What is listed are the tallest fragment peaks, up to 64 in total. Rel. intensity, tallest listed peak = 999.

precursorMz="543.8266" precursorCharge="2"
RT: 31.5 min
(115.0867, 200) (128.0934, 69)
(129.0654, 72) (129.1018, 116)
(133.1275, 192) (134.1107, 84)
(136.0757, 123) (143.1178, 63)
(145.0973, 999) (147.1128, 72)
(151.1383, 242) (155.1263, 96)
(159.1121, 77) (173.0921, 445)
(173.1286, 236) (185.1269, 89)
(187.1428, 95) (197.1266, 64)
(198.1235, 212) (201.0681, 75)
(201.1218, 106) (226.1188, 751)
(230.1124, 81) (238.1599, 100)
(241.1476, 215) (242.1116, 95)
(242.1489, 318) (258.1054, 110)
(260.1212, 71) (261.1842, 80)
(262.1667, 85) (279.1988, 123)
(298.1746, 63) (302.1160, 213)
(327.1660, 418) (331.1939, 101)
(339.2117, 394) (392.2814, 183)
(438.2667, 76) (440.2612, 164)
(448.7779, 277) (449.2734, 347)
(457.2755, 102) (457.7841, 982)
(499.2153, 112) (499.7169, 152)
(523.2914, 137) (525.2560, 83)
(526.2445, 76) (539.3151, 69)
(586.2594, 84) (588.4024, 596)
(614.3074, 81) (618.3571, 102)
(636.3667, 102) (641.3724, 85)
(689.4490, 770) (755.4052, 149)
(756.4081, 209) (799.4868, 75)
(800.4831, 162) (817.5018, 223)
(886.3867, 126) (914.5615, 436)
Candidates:
1. TAPQTPVLQK(+4.03) | firm
Monoisotopic mass: 1085.6383 Da; Precursor mass error: +0.4 ppm; Intensity explained: 64%; Bonds covered: 7 of 9; Precursor neutral mass: 1085.639 Da
Explained peaks:
m/z 151.1383: y1
m/z 279.1988: y2
m/z 392.2814: y3
m/z 588.4024: y5
m/z 689.4490: y6
m/z 817.5018: y7
m/z 914.5615: y8
m/z 457.7841: y8^2
m/z 173.0921: b2
m/z 133.1275: y1-H2O
m/z 134.1107: y1-NH3
m/z 261.1842: y2-H2O
m/z 262.1667: y2-NH3
m/z 800.4831: y7-NH3
m/z 448.7779: y8-H2O^2
m/z 449.2734: y8-NH3^2
m/z 145.0973: a2
m/z 242.1489: a3
m/z 197.1266: internal PV
m/z 198.1235: internal PQ-CO
m/z 226.1188: internal PQ
m/z 230.1124: internal QT
m/z 298.1746: internal TPV
m/z 327.1660: internal PQT
m/z 523.2914: internal PQTPV

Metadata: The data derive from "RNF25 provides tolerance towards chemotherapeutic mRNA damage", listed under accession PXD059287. In terms of species, the sample is from Homo sapiens. Sample details: strain: HAP1; material: cells; dose: 5 µM; time: 4 hours; extract: diGly (ubiquitin remnant) peptide enrichment. Cleavage enzyme: trypsin. MS instrument: Q Exactive Plus | fragmentation: HCD.